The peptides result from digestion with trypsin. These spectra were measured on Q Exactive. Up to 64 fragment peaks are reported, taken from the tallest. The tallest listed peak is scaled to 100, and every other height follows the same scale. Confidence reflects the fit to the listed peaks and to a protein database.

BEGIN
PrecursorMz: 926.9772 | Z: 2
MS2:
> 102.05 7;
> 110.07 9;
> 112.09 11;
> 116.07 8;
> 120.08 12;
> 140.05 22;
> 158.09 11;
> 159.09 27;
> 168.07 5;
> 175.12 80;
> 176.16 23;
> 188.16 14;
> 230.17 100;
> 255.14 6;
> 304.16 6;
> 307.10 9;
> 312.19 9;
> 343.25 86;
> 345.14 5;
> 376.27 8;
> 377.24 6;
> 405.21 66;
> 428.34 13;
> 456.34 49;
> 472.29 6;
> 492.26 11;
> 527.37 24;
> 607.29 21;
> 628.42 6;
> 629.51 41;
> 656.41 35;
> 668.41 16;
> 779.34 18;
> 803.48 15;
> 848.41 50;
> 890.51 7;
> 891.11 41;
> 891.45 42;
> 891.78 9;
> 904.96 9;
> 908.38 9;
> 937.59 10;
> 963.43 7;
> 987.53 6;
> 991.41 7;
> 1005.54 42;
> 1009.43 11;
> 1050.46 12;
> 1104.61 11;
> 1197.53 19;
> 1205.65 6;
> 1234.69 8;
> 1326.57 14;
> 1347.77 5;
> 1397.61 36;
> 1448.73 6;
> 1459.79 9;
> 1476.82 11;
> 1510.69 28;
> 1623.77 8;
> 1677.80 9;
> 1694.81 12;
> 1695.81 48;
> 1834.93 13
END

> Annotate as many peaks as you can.
cleaved tag at 230.17; b1 at 343.25; y1 at 175.12; y3 at 405.21; y8 at 848.41; b2 at 456.34; b7 at 1005.54; y13 at 1397.61; b4 at 656.41; y14 at 1510.69; b3 at 527.37; y11 at 1197.53; b5 at 803.48; y12 at 1326.57; a2 at 428.34; immonium F at 120.08; y10 at 1050.46; immonium R-NH3 at 112.09; b8 at 1104.61; y1-NH3 at 158.09; b6 at 890.51; immonium E at 102.05; y9 at 963.43; b9 at 1205.65; b12 at 1448.73; a4 at 628.42; y2 at 304.16; b7-H2O at 987.53; TGAD internal at 345.14

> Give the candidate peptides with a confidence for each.
#1 (tmt)-LIAEFSDVTGADTER	0.99

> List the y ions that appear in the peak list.
y1, y2, y3, y8, y9, y10, y11, y12, y13 and y14.

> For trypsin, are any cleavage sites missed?
None.